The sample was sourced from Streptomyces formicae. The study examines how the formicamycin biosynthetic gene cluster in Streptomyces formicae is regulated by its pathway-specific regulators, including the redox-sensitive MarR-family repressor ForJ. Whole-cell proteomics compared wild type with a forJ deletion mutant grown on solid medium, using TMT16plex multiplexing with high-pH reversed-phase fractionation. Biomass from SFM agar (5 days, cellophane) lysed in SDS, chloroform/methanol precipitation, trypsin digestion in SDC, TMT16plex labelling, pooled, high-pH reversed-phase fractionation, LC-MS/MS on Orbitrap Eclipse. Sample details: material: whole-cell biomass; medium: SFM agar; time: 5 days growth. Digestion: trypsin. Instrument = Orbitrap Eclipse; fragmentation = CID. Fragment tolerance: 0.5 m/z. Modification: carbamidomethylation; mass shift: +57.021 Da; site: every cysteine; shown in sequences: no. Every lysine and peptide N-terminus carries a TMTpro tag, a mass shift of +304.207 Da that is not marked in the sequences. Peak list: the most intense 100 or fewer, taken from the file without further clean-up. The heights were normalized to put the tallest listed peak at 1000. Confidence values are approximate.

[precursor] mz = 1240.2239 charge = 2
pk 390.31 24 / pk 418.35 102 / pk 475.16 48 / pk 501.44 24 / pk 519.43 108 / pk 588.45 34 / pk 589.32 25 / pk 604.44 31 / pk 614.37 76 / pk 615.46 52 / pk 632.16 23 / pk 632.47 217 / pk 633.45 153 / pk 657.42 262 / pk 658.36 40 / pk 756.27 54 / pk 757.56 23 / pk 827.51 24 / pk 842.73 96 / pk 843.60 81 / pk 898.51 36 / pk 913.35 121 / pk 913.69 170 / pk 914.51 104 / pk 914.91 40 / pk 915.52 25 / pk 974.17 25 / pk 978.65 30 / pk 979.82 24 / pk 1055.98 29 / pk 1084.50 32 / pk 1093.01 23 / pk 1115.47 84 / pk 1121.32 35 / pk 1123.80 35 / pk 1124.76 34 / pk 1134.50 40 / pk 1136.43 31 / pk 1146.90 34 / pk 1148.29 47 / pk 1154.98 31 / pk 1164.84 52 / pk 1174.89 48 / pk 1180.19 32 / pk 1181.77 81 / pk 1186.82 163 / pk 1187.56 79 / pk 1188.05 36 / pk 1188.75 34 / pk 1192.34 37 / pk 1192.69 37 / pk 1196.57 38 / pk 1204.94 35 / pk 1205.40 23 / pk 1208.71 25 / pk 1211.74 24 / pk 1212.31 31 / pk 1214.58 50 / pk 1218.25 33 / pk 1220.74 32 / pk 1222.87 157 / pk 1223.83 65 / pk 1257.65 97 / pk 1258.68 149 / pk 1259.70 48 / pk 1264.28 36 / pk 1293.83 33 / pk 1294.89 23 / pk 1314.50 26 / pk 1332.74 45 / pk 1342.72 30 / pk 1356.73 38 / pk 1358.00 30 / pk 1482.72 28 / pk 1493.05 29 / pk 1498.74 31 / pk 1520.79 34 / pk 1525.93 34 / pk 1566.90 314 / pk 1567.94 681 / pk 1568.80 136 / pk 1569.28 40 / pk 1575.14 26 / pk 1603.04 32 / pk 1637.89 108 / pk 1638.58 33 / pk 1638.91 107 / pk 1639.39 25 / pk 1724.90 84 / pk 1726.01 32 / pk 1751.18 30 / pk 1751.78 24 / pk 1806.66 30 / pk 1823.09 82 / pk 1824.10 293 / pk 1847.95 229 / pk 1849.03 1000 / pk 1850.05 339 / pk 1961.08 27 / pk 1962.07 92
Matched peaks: [(657.42, "y6"), (827.51, "y8 +AV"), (898.51, "y9 +A"), (1115.47, "y11 +CG"), (1186.82, "y12 +A"), (1257.65, "y13 +A"), (1356.73, "y14 +V"), (1566.90, "y16 +PL"), (1637.89, "y17 +A"), (1847.95, "y19 +PL"), (1961.08, "y20 +L"), (418.35, "b1 +I"), (519.43, "b2 +T"), (632.47, "b3 +L"), (842.73, "b5 +PL"), (913.69, "b6 +A"), (1123.80, "b8 +PL"), (1222.87, "b9 +V"), (1293.83, "b10 +A"), (1823.09, "b16"), (501.44, "b2-H2O"), (614.37, "b3-H2O"), (1204.94, "b9-H2O"), (390.31, "a1"), (604.44, "a3"), (658.36, "y6 13C"), (914.51, "b6 13C"), (1223.83, "b9 13C"), (1294.89, "b10 13C")]
Proposed peptide: ITLPLAPLVAACGAAVPQLSGR
Certainty: 0.99
Chemical formula: C105[13C]7H192N28[15N]2O30S | Theoretical neutral mass: 2478.4317 Da | Error: +0.6 ppm | Backbone bonds with an ion: 12 of 21 | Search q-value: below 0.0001 | Precursor neutral mass: 2478.433 Da